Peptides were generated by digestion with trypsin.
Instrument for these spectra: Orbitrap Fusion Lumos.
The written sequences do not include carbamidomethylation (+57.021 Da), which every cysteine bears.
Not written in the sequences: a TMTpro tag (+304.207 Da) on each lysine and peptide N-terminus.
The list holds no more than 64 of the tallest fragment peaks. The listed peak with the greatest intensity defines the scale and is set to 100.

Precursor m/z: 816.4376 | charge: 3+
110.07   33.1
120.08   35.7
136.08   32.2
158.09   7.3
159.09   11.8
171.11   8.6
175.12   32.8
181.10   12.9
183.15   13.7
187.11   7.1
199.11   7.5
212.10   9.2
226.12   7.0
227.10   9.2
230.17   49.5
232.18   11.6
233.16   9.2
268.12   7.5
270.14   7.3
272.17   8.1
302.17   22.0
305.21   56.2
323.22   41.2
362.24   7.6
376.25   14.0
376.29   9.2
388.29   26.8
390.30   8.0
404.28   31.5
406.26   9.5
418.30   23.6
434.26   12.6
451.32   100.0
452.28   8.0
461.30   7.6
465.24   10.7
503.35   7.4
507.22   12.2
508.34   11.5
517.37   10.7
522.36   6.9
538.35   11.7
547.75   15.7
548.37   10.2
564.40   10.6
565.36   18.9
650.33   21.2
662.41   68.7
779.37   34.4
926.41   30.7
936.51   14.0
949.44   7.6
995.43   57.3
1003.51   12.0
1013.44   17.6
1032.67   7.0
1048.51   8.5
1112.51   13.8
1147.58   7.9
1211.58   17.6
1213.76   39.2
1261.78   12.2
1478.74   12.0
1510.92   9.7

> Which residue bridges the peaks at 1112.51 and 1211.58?
The distance between the peaks is 99.07, which fits the residue mass of valine (V), 99.07.

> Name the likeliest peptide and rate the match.
ESEEM[+15.9949]SVVFISNLPNK (99%)

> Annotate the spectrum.
451.32	y(1)
662.41	y(3)
995.43	b(6)-H2O
305.21	intact tag
120.08	immonium F
779.37	b(4)
926.41	b(5)
650.33	b(3)
565.36	y(2)
1013.44	b(6)
1211.58	b(8)
1112.51	b(7)
434.26	b(1)
406.26	a(1)
1048.51	b(7)-CH4SO
1147.58	b(8)-CH4SO
949.44	b(6)-CH4SO

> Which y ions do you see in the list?
y1, y2 and y3.

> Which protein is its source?
Zinc finger protein 638 (Znf638, Q61464), residues 897 to 912 (not unique: other genes encoding it, 1).

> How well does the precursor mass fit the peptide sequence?
The calculated m/z is 816.4376, so the error is 0.0 ppm.